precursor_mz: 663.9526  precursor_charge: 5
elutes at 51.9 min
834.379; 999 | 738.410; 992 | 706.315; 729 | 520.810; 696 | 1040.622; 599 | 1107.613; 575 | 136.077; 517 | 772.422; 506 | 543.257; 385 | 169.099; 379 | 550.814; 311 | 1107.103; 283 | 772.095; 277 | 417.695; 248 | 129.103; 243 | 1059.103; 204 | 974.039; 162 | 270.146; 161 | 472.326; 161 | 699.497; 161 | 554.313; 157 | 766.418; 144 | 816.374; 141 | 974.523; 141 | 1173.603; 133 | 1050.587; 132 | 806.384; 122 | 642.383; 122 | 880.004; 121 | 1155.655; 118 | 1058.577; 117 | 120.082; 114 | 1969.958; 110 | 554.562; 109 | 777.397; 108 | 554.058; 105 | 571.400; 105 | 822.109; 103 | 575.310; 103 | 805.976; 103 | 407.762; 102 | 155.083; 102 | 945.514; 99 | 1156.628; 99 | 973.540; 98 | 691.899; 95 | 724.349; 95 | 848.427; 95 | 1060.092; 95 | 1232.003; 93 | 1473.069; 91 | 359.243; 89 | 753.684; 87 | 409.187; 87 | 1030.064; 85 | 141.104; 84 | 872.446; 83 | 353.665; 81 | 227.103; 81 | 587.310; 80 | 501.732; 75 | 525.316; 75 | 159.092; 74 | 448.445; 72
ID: QREEYQPATPGLGMFVEVKDPEDKVILAR
Conf.: 0.99
Molecular formula: C147H235N39O46S; Monoisotopic mass: 3314.6969 Da; Matched intensity: 70%; Cleavages seen: 18 of 28; Protein: Transmembrane emp24 domain-containing protein 9 (TMED9, Q9BVK6); Species: Homo sapiens; Residues whose order the peaks leave open: Q1-E4, P7-A8, G13-F15, V16-E17, P21-E22, L27-R29
Interpreted peaks: 120.082 -> imm(F), 136.077 -> imm(Y), 141.104 -> int(PA-CO), 155.083 -> int(PG), 169.099 -> int(PA), 227.103 -> int(PE), 270.146 -> int(PAT), 353.665 -> b5²⁺, 359.243 -> y3, 407.762 -> y7²⁺, 409.187 -> b6-NH3²⁺, 417.695 -> b6²⁺, 472.326 -> y4, 501.732 -> b8²⁺, 520.810 -> y9²⁺, 543.257 -> b4, 571.400 -> y5, 642.383 -> y11²⁺, 691.899 -> y12²⁺, 699.497 -> y6, 706.315 -> b5, 738.410 -> y20³⁺, 772.095 -> y21³⁺, 805.976 -> y14²⁺, 806.384 -> a6, 816.374 -> b6-H2O, 834.379 -> b6, 973.540 -> y17²⁺, 974.039 -> y17²⁺ 13C, 1030.064 -> y18²⁺, 1040.622 -> y9, 1058.577 -> y19²⁺, 1107.103 -> y20²⁺, 1107.613 -> y20²⁺ 13C, 1155.655 -> y10

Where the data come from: The biological source of the sample is Homo sapiens. The enzyme used for digestion was trypsin. The spectra were recorded with HCD fragmentation.